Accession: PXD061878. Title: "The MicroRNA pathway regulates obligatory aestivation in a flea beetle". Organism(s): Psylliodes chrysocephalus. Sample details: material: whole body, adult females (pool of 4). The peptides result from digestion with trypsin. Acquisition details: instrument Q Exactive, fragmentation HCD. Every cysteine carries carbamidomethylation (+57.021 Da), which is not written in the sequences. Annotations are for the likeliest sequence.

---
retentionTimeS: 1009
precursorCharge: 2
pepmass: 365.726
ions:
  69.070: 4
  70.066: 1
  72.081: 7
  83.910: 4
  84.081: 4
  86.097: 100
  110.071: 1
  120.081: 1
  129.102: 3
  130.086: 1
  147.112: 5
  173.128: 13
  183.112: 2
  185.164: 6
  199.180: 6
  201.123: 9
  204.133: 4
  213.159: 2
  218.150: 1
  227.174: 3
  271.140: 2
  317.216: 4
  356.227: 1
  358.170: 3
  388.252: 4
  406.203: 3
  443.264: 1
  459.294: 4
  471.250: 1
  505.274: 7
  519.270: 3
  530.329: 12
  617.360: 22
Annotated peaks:
ion	m/z
y1	147.11
y3	317.22
y4	388.25
y5	459.29
y6	530.33
y7	617.36
b2	201.12
b6	471.25
y1-H2O	129.10
y1-NH3	130.09
b2-H2O	183.11
a2	173.13
AAAG internal	271.14
imm K-NH3	84.08
imm L/I	86.10
Possible identities:
1. ISAAAGIK [secure, 99%]
Modified residues: none
Calculated monoisotopic mass: 729.4385 Da
Bond coverage: 7 of 7
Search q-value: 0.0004
Protein match: Cytosol aminopeptidase domain-containing protein (PSYICH_LOCUS10985, A0A9P0D4G5)
Taxon: Psylliodes chrysocephalus
Order not fixed by the main ion series: none